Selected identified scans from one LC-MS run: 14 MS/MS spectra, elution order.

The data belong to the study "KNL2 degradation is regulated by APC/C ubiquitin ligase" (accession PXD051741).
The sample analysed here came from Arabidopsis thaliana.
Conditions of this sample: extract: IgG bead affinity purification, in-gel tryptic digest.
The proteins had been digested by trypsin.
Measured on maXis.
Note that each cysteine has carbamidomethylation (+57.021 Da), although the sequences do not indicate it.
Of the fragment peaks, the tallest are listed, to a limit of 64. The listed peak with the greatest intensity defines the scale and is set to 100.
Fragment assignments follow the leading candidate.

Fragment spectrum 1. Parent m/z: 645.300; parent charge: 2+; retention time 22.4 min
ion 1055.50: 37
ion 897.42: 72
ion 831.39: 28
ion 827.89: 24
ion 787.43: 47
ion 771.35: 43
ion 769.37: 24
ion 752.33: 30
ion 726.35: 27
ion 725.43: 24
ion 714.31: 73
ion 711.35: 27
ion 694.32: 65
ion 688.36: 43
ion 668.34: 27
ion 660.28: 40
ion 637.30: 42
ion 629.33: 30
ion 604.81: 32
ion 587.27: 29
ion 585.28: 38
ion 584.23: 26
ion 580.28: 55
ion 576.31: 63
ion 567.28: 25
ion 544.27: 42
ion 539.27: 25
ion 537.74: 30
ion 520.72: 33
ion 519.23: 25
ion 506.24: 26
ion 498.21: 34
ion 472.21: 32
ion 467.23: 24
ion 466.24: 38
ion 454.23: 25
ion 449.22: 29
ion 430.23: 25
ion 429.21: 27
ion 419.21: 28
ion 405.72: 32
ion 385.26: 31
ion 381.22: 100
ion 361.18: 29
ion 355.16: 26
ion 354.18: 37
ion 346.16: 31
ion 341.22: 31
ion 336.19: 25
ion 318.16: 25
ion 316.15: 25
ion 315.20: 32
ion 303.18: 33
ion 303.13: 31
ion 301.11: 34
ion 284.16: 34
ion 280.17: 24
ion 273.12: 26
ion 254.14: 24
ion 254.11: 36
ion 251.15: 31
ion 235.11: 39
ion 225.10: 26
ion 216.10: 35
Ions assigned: 381.22 y(3) +PHK | 769.37 y(6) +CLD | 897.42 y(8) +GA | 449.22 y(8)(2+) | 1055.50 y(10) +SA | 235.11 b(2) +FS | 752.33 y(6)-17
Suggested sequence: FSSAGACLDPHK (90%)
Modifications: only the fixed ones | Elemental formula: C55H84N16O18S | Neutral mass: 1288.585 Da | Order not shown by the fragments: F1-S2, S3-A4, G5-A6, C7-D9, P10-K12

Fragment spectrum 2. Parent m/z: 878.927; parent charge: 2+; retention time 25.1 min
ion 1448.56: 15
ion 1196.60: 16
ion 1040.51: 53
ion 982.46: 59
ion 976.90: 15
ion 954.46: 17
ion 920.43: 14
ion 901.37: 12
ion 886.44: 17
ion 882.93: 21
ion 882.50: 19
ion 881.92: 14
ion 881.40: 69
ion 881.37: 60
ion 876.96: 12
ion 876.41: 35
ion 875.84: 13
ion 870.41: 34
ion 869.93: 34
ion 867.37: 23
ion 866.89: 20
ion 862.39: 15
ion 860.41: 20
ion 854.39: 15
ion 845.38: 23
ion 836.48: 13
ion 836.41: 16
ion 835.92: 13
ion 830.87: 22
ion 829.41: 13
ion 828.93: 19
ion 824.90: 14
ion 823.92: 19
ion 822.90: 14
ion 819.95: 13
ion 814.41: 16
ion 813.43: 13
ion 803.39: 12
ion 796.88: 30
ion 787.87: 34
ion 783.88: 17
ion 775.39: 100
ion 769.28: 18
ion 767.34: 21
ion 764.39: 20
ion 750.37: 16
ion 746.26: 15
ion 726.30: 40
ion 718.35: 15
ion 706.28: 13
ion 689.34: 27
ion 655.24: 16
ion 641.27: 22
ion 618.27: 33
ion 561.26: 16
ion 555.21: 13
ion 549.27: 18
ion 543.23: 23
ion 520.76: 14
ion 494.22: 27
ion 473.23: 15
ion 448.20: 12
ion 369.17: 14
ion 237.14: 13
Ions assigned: 775.39 y(7) | 1040.51 y(9) +HQ | 520.76 y(9)(2+) | 1196.60 y(11) +GV | 561.26 b(6) | 618.27 b(7) +G | 854.39 b(9) +VH | 982.46 b(10) +Q | 543.23 b(6)-18 | 954.46 a(10) | 869.93 precursor-18(2+) | 870.41 precursor-17(2+)
Suggested sequence: SSTGLDGVHQPVTESSR (90%)
Modifications: none | Elemental formula: C71H117N23O29 | Neutral mass: 1755.839 Da | Order not shown by the fragments: S1-D6, P11-R17

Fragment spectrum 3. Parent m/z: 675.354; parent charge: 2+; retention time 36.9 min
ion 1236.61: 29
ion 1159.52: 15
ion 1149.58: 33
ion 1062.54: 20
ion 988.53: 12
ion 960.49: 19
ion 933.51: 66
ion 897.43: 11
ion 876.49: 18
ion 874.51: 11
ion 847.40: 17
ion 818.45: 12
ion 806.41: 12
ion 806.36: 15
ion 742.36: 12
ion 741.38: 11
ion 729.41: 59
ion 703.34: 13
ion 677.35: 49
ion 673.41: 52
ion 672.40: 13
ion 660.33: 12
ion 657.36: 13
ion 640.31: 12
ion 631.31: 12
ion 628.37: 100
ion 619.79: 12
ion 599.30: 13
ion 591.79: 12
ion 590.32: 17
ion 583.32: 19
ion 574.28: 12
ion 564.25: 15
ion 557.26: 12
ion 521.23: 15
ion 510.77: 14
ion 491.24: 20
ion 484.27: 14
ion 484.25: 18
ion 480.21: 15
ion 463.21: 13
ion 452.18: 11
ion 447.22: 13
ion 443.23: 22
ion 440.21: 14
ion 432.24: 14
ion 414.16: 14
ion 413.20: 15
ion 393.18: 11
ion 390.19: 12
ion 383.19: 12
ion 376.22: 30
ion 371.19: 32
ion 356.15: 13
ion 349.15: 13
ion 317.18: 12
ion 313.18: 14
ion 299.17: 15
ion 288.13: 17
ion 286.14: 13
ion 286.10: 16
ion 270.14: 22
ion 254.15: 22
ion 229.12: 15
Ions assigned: 432.24 y(4) | 628.37 y(6) +PV | 729.41 y(7) +T | 876.49 y(8) +F | 933.51 y(9) +G | 1062.54 y(10) +E | 1149.58 y(11) +S | 1236.61 y(12) +S | 270.14 b(3)-18 | 383.19 internal PVEG
Suggested sequence: LSSEGFTPVEGVK (99%)
Modifications: none | Elemental formula: C60H96N14O21 | Neutral mass: 1348.693 Da | Order not shown by the fragments: P8-V9, E10-K13

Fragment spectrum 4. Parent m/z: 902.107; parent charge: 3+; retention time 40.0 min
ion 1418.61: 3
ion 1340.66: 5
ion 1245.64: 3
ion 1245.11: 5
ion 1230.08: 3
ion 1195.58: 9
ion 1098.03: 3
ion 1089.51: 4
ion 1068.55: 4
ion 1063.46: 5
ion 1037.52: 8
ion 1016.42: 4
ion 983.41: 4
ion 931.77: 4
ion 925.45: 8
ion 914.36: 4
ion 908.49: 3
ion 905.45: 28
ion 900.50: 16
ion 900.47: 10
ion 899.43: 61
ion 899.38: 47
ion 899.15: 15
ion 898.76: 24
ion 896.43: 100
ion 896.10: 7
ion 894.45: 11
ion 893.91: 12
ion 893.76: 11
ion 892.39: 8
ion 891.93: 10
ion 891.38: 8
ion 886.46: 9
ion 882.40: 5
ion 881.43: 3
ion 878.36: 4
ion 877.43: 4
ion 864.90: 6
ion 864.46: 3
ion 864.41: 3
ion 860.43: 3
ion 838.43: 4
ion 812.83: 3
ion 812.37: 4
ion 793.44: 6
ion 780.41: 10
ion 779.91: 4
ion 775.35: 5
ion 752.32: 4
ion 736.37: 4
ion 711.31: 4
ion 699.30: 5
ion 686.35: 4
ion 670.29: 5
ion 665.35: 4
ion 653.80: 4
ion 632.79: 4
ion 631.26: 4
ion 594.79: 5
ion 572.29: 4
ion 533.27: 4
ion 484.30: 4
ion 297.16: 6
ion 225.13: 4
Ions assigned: 665.35 y(5) | 1037.52 y(8) +EDK | 779.91 y(13)(2+) | 1195.58 y(21)(2+) | 1245.11 y(22)(2+) +V | 297.16 b(3)-18 | 914.36 b(9)-17 | 896.10 precursor-18(3+) | 896.43 precursor-17(3+)
Suggested sequence: QSVSNDWGGSKPPVVEEDKEFLEK (90%)
Modifications: none | Elemental formula: C119H182N30O42 | Neutral mass: 2703.299 Da | Order not shown by the fragments: Q1-S2, S4-K11, P12-E16, E17-K19, E20-K24

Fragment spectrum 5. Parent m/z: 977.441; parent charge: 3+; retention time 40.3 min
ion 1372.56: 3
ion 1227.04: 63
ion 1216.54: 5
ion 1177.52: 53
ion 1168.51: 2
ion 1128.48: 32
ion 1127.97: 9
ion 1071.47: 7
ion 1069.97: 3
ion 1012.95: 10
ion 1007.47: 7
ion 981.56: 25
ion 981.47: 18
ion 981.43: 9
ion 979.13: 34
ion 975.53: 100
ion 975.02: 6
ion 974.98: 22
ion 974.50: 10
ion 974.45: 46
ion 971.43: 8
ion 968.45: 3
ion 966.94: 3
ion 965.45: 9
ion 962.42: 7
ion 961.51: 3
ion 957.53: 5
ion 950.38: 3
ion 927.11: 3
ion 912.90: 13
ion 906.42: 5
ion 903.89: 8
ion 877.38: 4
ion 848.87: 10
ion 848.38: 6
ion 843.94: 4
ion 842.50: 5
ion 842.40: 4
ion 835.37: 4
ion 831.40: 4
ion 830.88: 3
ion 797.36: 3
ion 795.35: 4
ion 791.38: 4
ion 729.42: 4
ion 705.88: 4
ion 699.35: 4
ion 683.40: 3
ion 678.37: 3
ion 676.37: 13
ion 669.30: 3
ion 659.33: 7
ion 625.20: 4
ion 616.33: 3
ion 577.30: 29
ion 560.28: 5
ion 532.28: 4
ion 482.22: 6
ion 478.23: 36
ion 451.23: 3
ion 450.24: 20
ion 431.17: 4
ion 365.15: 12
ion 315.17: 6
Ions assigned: 482.22 y(4) | 795.35 y(7) +PTD | 848.38 y(15)(2+) | 912.90 y(16)(2+) +E | 962.42 y(17)(2+) +V | 1012.95 y(18)(2+) +T | 1127.97 y(20)(2+) +DD | 1177.52 y(21)(2+) +V | 1227.04 y(22)(2+) +V | 365.15 b(3) +YSN | 478.23 b(4) +I | 577.30 b(5) +V | 676.37 b(6) +V | 791.38 b(7) +D | 906.42 b(8) +D | 1007.47 b(9) +T | 669.30 y(12)-17(2+) | 903.89 y(16)-18(2+) | 1168.51 y(21)-18(2+) | 659.33 b(6)-17 | 1216.54 b(22)-17(2+) | 450.24 a(4) | 971.43 precursor-18(3+) | 315.17 internal SNI | 431.17 internal VDDT | 848.87 y(15)(2+)+i
Suggested sequence: YSNIVVDDTVEPDENETSKPTDYDGK (90%)
Modifications: none | Elemental formula: C124H188N30O52 | Neutral mass: 2929.301 Da | Order not shown by the fragments: Y1-N3, P12-K19, P20-D22, Y23-K26

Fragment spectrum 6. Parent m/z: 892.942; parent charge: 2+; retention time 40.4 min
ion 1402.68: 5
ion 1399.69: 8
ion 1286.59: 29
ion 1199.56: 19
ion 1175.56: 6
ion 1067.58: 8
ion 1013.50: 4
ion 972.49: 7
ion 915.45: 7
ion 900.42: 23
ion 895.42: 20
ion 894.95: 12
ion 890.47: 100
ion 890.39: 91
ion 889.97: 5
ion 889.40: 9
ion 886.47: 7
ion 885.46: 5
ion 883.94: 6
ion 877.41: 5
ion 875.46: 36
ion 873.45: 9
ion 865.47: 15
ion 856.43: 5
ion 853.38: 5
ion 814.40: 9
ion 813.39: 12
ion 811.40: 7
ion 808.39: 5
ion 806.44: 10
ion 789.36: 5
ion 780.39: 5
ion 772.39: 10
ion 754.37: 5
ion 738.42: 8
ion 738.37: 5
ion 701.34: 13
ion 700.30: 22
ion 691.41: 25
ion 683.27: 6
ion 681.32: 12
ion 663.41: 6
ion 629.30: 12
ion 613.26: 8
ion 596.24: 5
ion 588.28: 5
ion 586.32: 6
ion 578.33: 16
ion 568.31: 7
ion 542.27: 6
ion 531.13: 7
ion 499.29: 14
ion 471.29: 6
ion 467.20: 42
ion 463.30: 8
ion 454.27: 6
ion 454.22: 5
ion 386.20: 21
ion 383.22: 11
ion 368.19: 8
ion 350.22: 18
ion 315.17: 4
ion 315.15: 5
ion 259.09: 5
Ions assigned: 383.22 y(3) +HAR | 613.26 y(5) +DD | 700.30 y(6) +S | 813.39 y(7) +I | 900.42 y(8) +S | 1013.50 y(9) +L | 1199.56 y(11) +DA | 1286.59 y(12) +S | 1399.69 y(13) +I | 315.17 b(4) | 386.20 b(5) +A | 499.29 b(6) +I | 586.32 b(7) +S | 701.34 b(8) +D | 772.39 b(9) +A | 885.46 b(10) +L | 972.49 b(11) +S | 1402.68 b(15) | 596.24 y(5)-17 | 683.27 y(6)-17 | 368.19 b(5)-18 | 568.31 b(7)-18 | 754.37 b(9)-18 | 1067.58 b(12)-18 | 471.29 a(6) | 883.94 precursor-18(2+)
Suggested sequence: VGSAAISDALSISDDHAR (99%)
Modifications: none | Elemental formula: C73H121N23O29 | Neutral mass: 1783.869 Da | Order not shown by the fragments: V1-A4, H16-R18

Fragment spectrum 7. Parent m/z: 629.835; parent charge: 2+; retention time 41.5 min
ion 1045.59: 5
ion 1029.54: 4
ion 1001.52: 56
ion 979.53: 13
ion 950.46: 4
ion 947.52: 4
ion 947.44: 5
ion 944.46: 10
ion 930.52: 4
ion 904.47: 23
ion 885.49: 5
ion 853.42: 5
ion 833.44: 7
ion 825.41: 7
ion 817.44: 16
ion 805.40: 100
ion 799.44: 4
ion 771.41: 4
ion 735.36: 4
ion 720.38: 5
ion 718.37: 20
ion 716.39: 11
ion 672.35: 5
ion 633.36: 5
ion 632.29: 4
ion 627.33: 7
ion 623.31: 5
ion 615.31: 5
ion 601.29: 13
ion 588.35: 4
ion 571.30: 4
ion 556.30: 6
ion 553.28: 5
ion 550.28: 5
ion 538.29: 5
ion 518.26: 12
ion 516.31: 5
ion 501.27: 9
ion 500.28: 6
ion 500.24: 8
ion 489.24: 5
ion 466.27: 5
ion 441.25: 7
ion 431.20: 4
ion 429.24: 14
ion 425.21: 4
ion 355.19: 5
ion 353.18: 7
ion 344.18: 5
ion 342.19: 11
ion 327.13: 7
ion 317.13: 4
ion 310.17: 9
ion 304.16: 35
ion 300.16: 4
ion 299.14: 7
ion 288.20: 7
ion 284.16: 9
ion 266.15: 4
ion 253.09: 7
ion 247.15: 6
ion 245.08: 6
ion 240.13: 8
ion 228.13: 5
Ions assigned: 304.16 y(2) +ER | 518.26 y(4) +VD | 718.37 y(6) +SI | 805.40 y(7) +S | 904.47 y(8) +V | 1001.52 y(9) +P | 501.27 y(9)(2+) | 355.19 b(4) | 500.24 y(4)-18 | 240.13 b(3)-18 | 245.08 internal DE | 284.16 internal PVS
Suggested sequence: SGLPVSSIVDER (99%)
Modifications: none | Elemental formula: C53H91N15O20 | Neutral mass: 1257.655 Da | Order not shown by the fragments: S1-L3, S7-I8, V9-D10, E11-R12

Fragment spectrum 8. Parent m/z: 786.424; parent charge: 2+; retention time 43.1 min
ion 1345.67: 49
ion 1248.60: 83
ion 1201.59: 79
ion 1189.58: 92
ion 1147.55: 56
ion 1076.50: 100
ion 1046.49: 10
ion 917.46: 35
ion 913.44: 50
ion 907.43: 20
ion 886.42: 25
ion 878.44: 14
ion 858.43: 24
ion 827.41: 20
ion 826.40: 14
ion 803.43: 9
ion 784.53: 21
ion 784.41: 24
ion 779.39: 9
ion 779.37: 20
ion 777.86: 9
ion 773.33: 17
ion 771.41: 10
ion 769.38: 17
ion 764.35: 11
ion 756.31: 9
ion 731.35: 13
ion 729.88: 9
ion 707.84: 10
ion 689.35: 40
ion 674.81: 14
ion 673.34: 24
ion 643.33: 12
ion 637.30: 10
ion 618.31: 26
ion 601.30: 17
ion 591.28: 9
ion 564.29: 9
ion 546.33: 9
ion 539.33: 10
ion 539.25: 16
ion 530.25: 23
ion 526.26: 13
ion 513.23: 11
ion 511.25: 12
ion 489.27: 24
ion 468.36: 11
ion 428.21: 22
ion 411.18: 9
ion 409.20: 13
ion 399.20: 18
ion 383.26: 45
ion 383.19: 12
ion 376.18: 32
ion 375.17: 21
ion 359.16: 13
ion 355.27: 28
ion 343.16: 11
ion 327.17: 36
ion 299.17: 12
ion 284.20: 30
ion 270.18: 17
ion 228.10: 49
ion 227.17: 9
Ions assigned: 399.20 y(3) +HDK | 769.38 y(6) +LEQ | 826.40 y(7) +G | 913.44 y(8) +S | 1076.50 y(9) +Y | 1189.58 y(10) +I | 1345.67 y(12) +GV | 673.34 y(12)(2+) | 729.88 y(13)(2+) +L | 227.17 b(2) +LL | 284.20 b(3) +G | 383.26 b(4) +V | 355.27 a(4) | 270.18 internal LGV | 428.21 internal GLEQ
Suggested sequence: LLGVIYSGLEQHDK (99%)
Modifications: none | Elemental formula: C71H114N18O22 | Neutral mass: 1570.833 Da | Order not shown by the fragments: L9-Q11, H12-K14

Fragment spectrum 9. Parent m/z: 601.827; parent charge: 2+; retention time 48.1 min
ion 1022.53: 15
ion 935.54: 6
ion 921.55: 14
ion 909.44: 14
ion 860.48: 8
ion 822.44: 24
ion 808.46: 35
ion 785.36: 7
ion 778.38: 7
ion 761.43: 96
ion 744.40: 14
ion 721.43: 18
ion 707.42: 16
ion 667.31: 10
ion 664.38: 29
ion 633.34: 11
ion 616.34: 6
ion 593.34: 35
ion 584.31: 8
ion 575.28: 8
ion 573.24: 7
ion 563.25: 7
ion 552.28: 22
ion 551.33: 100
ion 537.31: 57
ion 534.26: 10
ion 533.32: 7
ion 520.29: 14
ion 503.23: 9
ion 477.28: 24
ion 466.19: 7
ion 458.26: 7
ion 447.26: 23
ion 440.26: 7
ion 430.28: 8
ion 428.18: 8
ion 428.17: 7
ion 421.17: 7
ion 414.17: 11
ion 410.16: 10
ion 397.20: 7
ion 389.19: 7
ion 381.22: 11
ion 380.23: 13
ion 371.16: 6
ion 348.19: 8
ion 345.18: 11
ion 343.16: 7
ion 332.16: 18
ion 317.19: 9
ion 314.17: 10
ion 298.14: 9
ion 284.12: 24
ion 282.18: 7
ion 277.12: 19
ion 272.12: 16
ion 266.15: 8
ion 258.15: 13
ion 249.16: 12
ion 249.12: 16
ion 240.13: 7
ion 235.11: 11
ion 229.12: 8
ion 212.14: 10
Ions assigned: 533.32 y(4) | 761.43 y(6) +VE | 381.22 y(6)(2+) | 860.48 y(7) +V | 272.12 b(3) +GDV | 343.16 b(4) +A | 744.40 y(6)-17
Suggested sequence: GDVAVVECLIK (90%)
Modifications: only the fixed ones | Elemental formula: C52H91N13O17S | Neutral mass: 1201.639 Da | Order not shown by the fragments: G1-V3, V6-E7, C8-K11
Further peaks fit a co-eluting peptide: LGEDFSELNKDFTER (3+, m/z 600.62): 552.28 y(4) | 667.31 y(5) | 909.44 y(7) | 1022.53 y(8)

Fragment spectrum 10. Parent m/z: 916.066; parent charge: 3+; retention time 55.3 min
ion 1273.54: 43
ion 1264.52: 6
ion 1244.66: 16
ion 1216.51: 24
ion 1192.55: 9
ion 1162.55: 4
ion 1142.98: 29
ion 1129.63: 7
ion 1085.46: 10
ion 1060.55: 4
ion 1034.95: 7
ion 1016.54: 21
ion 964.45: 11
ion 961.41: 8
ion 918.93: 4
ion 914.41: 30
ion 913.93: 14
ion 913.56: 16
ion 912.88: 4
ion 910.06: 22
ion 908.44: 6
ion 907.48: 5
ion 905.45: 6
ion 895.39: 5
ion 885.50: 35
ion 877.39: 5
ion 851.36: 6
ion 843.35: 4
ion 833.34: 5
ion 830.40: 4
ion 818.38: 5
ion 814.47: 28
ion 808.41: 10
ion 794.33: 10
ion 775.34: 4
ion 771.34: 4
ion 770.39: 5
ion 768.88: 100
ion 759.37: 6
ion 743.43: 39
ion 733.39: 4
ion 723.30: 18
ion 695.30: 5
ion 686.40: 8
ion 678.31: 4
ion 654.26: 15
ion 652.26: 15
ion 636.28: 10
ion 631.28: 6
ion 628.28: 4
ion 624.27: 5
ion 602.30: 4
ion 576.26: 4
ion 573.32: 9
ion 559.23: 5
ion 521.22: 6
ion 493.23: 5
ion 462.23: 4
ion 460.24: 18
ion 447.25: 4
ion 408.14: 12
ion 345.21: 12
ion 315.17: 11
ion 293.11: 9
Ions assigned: 877.39 y(8) | 961.41 y(17)(2+) | 1034.95 y(18)(2+) +F | 1085.46 y(19)(2+) +T | 1142.98 y(20)(2+) +D | 1216.51 y(21)(2+) +F | 1273.54 y(22)(2+) +N | 315.17 b(3) +SLN | 462.23 b(4) +F | 678.31 b(6) +DT | 1264.52 y(22)-18(2+) | 910.06 precursor-18(3+)
Suggested sequence: SLNFDTFEEDAIEKDDIGNESDDK (90%)
Modifications: none | Elemental formula: C115H172N28O50 | Neutral mass: 2745.176 Da | Order not shown by the fragments: S1-L2, E8-D16, I17-K24

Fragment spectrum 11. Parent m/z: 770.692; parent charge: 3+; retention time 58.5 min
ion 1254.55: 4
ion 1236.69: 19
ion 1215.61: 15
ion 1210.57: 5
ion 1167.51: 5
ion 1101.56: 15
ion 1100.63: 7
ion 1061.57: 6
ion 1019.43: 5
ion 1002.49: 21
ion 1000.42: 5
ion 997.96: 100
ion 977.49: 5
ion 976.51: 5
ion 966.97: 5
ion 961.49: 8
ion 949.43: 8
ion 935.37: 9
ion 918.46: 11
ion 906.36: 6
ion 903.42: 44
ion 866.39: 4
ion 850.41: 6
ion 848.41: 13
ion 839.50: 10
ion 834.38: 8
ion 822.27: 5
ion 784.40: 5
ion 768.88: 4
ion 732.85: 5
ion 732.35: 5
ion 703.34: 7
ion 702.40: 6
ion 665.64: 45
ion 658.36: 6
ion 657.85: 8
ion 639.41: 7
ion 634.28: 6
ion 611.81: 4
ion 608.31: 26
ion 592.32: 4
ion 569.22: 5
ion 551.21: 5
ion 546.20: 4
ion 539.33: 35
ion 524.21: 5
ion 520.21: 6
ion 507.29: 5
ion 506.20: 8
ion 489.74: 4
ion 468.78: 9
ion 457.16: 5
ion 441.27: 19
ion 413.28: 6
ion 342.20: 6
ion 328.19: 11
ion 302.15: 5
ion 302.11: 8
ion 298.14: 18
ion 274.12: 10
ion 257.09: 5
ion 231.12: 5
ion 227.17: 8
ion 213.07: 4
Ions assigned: 507.29 y(5) | 848.41 y(8) +GM[Oxidation]H | 961.49 y(9) +I | 949.43 y(17)(2+) | 997.96 y(18)(2+) +P | 665.64 y(18)(3+) | 703.34 y(19)(3+) +L | 732.35 y(20)(3+) +S | 784.40 y(8)-64 | 298.14 b(3)-18 | 457.16 internal PDDE
Suggested sequence: DSLPDDESYDLVIGM[Oxidation]HFGVGK (90%)
Modifications: oxidation on M15 | Elemental formula: C101H152N24O36S | Neutral mass: 2309.054 Da | Order not shown by the fragments: D5-V12, G14-H16, F17-K21
Further peaks fit a co-eluting peptide: VVEIVVPELEEMR (2+, m/z 771.42): 328.19 b(3) | 441.27 b(4) | 639.41 b(6) | 903.42 y(7) | 1002.49 y(8) | 1101.56 y(9)

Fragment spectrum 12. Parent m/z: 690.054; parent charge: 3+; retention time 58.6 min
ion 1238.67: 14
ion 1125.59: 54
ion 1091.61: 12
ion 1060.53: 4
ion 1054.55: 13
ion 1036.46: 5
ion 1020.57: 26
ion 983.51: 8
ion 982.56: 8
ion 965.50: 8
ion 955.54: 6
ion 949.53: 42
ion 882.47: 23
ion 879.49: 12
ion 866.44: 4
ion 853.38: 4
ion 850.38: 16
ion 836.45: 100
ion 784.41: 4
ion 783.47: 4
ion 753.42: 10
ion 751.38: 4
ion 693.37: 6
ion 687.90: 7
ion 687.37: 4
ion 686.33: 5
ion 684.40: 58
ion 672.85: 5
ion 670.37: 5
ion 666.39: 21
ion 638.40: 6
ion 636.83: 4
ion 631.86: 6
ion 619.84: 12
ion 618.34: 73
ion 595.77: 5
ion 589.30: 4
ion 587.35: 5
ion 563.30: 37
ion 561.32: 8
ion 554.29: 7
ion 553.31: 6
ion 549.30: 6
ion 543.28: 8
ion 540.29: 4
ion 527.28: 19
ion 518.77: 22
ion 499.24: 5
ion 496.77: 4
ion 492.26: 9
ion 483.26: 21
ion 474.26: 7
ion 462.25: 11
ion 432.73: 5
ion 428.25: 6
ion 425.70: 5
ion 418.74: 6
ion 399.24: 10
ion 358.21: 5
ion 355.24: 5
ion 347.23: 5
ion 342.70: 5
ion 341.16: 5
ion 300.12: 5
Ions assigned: 587.35 y(5) | 684.40 y(6) +P | 342.70 y(6)(2+) | 783.47 y(7) +V | 955.54 y(9) +TA | 543.28 b(6) | 982.56 b(10) | 666.39 y(6)-18
Suggested sequence: GDVSALKPTIMTAVPAILDR (90%)
Modifications: none | Elemental formula: C91H158N24O28S | Neutral mass: 2067.140 Da | Order not shown by the fragments: G1-L6, K7-I10, T12-A13, A16-R20

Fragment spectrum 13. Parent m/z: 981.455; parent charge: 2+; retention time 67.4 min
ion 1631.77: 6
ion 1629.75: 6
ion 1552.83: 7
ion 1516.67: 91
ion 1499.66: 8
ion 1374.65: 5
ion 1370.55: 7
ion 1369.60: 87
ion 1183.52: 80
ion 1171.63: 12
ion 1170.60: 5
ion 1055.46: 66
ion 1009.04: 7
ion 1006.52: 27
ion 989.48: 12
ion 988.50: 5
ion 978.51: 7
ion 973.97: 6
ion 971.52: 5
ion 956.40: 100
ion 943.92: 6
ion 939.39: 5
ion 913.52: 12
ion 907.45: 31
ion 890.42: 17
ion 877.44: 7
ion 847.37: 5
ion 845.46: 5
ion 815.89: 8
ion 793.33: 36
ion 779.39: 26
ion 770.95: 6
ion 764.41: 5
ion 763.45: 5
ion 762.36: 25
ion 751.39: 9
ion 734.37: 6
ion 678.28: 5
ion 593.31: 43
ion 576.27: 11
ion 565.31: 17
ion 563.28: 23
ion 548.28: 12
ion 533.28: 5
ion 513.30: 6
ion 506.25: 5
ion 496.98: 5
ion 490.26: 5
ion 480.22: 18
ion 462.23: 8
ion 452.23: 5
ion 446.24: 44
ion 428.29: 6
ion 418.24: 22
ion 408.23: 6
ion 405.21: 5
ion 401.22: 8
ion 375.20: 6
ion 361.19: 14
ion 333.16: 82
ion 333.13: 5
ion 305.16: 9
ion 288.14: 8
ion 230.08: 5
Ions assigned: 361.19 y(3) +EGR | 462.23 y(4) +T | 563.28 y(5) +T | 793.33 y(7) +DD | 956.40 y(8) +Y | 1055.46 y(9) +V | 1183.52 y(10) +Q | 1369.60 y(11) +W | 1516.67 y(12) +F | 1629.75 y(13) +I | 333.16 b(3) +ANF | 446.24 b(4) +I | 593.31 b(5) +F | 779.39 b(6) +W | 907.45 b(7) +Q | 1006.52 b(8) +V | 762.36 b(6)-17 | 890.42 b(7)-17 | 988.50 b(8)-18 | 989.48 b(8)-17 | 305.16 a(3) | 418.24 a(4) | 565.31 a(5) | 751.39 a(6) | 375.20 internal NFI | 408.23 internal FIF
Suggested sequence: ANFIFWQVYDDTTEGR (99%)
Modifications: none | Elemental formula: C90H124N22O28 | Neutral mass: 1960.895 Da | Order not shown by the fragments: A1-F3, E14-R16

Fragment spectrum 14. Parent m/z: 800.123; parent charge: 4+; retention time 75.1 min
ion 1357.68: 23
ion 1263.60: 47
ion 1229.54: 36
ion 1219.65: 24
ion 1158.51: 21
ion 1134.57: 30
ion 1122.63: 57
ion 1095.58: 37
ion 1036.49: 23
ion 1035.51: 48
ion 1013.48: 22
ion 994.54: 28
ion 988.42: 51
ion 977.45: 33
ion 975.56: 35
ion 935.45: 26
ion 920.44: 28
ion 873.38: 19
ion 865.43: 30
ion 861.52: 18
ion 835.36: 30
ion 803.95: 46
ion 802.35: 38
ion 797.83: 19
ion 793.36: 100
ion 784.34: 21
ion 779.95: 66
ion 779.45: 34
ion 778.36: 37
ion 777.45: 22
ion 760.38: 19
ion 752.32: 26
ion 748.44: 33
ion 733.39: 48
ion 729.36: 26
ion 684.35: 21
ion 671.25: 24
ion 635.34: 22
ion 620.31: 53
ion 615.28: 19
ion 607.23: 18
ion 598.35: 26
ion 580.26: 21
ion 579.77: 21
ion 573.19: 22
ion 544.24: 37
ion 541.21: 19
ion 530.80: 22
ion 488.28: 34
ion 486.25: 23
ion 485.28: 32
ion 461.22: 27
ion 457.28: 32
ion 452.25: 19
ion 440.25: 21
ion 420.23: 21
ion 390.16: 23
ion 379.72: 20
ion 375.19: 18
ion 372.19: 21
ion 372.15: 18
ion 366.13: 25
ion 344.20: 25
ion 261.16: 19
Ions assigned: 420.23 y(4) | 620.31 y(6) +AE | 733.39 y(7) +I | 1035.51 y(10) +GNM | 1134.57 y(11) +V | 1263.60 y(12) +E | 802.35 b(7) | 873.38 b(8) +A | 988.42 b(9) +D | 1158.51 b(11) +VA | 1229.54 b(12) +A | 671.25 b(6)-18 | 784.34 b(7)-18
Suggested sequence: EVEDSELADVAAVSAGNNYEVGNMIAEAMAK (90%)
Modifications: none | Elemental formula: C133H213N35O52S2 | Neutral mass: 3196.463 Da | Order not shown by the fragments: E1-L7, V10-A11, V13-Y19, G22-M24, A26-E27, A28-K31